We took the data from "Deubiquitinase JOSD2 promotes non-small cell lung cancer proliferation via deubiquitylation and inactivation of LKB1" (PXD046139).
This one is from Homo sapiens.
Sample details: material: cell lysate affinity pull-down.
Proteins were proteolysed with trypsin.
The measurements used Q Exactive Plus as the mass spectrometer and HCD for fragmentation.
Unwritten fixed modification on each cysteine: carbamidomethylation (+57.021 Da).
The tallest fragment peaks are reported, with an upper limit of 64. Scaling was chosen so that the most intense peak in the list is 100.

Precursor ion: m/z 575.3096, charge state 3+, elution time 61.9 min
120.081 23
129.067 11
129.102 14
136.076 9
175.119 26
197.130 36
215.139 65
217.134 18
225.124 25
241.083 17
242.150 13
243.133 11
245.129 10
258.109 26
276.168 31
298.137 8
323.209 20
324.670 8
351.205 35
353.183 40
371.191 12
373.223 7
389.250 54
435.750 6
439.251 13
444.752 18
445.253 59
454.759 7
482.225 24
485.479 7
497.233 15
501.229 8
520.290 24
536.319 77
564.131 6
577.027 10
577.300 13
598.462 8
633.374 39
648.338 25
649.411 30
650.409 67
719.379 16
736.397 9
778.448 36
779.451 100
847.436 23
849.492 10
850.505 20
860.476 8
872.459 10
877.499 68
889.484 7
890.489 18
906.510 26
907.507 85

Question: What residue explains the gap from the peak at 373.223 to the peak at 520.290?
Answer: Delta = 147.067; match: phenylalanine (F) (residue mass 147.068).

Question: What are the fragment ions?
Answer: y7 877.499 | y5 633.374 | b4 351.205 | y1 175.119 | b7 648.338 | y4 520.290 | b9 847.436 | immonium F 120.081 | a4 323.209 | b8 719.379 | b6 577.300 | y7^2+ 439.251 | y7-17 860.476 | y3 373.223

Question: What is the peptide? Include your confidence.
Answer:
#1 PGPVPEAAQPFLFTPR (secure, 99%)